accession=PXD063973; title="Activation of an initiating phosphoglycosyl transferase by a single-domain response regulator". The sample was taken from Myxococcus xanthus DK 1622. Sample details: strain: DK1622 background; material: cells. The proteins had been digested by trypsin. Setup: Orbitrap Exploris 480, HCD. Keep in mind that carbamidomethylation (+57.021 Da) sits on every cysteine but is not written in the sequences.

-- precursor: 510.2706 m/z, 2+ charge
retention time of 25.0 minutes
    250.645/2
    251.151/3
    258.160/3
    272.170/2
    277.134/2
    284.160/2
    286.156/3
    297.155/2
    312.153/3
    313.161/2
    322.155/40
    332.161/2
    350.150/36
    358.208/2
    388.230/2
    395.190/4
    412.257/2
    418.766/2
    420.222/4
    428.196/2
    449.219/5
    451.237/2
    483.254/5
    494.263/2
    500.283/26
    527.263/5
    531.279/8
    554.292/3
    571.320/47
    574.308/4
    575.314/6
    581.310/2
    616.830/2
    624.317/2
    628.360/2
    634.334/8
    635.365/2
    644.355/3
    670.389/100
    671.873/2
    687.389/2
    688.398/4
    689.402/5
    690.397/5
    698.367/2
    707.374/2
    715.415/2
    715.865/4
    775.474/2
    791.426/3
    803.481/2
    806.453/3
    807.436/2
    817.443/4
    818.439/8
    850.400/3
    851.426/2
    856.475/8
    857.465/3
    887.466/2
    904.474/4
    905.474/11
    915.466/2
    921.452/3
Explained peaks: 250.645 y4²⁺, 258.160 int. WV-CO, 286.156 int. WV, 322.155 a2, 350.150 b2, 420.222 y7-NH3²⁺, 449.219 b3, 483.254 y4-NH3, 500.283 y4, 554.292 y5-NH3, 571.320 y5, 670.389 y6, 856.475 y7
Possible sequences:
1. YWVAPLDR (99%)
Elemental formula: C49H70N12O12; Calculated mass: 1018.5236 Da; Precursor mass error: +3.0 ppm; Explained intensity: 64%; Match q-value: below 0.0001